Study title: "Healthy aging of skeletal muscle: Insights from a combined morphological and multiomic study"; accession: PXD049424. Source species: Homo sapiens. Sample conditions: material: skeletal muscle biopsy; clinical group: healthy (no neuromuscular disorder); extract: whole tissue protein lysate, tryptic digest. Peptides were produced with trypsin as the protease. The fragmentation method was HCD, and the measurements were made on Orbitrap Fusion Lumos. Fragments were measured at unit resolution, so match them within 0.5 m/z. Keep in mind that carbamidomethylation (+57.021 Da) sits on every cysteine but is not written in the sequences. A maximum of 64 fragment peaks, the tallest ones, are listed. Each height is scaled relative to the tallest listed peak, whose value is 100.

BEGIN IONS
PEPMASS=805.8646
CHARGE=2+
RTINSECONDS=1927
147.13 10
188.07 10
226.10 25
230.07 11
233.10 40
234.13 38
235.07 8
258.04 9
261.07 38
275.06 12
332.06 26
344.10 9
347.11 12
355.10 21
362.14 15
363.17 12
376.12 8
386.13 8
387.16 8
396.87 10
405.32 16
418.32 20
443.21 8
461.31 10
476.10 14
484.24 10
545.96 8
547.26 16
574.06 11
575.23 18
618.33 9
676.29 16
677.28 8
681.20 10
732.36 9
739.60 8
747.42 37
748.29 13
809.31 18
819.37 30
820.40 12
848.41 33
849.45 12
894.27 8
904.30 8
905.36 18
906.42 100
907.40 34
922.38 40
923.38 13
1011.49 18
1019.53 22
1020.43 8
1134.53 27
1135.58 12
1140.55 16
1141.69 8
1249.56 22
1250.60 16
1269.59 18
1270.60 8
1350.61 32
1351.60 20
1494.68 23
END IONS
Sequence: METDDLSSNAEAISK
How sure: 99%
Modifications: none | Precursor error: +0.3 ppm | Backbone bonds with an ion: 13 of 14 | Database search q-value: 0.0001 | From protein: Myosin-8 (MYH8, P13535) | Position in protein: 1229-1243 | Organism: Homo sapiens | Precursor neutral mass: 1609.715 Da
Annotated peaks: y1+ = 147.13, a2+ = 233.10, y2+ = 234.13, b2+ = 261.07, b3-H2O+ = 344.10, y3+ = 347.11, b3+ = 362.14, y4+ = 418.32, y5+ = 547.26, b5-H2O+ = 574.06, y6+ = 618.33, y13++ = 676.29, y7+ = 732.36, y8+ = 819.37, y8+ isotope = 820.40, y9+ = 906.42, y9+ isotope = 907.40, y10+ = 1019.53, y10+ isotope = 1020.43, y11+ = 1134.53, y11+ isotope = 1135.58, y12+ = 1249.56, y12+ isotope = 1250.60, y13+ = 1350.61, y13+ isotope = 1351.60